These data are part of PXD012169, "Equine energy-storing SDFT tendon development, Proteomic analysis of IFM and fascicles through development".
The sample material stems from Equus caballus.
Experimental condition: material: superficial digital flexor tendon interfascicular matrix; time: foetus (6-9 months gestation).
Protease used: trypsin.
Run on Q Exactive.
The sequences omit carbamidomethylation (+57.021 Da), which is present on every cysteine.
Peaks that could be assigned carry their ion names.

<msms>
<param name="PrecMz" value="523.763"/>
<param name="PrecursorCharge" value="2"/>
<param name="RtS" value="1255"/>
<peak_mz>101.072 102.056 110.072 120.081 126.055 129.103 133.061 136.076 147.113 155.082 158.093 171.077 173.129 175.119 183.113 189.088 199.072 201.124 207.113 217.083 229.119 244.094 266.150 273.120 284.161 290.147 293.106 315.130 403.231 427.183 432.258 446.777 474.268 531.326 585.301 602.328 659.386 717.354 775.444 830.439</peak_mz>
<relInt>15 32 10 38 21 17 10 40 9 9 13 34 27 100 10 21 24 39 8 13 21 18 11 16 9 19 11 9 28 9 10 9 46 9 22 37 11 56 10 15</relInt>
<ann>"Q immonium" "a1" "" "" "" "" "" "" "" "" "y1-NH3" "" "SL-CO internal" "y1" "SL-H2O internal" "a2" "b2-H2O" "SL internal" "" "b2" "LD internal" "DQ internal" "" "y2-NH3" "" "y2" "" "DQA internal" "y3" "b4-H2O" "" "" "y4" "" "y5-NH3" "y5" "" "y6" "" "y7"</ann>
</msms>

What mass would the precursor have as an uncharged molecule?
By the relation M = (m/z − 1.00728) × 2, M is 1045.511 Da.

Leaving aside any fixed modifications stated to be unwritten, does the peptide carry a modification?
No modifications to list.

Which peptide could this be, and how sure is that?
ESLDQALDR
Conf.: 99%

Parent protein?
Laminin subunit alpha-4 (LAMA4, F6ZDJ2), residues 494 to 502.